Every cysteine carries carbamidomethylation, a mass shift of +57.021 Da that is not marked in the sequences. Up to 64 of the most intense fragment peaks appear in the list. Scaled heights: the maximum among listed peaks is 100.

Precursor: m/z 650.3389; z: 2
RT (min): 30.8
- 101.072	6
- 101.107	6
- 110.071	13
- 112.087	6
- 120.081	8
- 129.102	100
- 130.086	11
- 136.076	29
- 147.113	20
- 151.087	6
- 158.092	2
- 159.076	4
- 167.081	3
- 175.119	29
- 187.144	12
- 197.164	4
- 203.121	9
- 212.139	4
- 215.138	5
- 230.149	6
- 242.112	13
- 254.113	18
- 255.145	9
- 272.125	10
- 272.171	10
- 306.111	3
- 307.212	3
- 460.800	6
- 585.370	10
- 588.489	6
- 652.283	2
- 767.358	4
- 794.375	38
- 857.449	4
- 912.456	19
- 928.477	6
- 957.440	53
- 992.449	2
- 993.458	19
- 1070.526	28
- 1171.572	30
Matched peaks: y1 at 175.119 | y2 at 272.171 | y7 at 794.375 | y8 at 957.440 | y9 at 1070.526 | y10 at 1171.572 | b2 at 230.149 | y1-NH3 at 158.092 | y2-NH3 at 255.145 | b2-H2O at 212.139 | a1 at 101.107 | internal TI-CO at 187.144 | internal TI at 215.138 | imm R-NH3 at 112.087 | imm Y at 136.076
Call: KTIYGSNTYPR [very high, 99%]
Modifications: none; Elemental formula: C58H90N16O18; Monoisotopic mass: 1298.6619 Da; Matched intensity: 46%; Cleavages seen: 6 of 10; Order not shown by the fragments: G5-Y9

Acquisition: Sample from Arabidopsis thaliana. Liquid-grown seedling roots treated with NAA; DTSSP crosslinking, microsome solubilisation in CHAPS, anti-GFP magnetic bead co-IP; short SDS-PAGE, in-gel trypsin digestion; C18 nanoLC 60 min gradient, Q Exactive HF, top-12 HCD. The digestion used trypsin.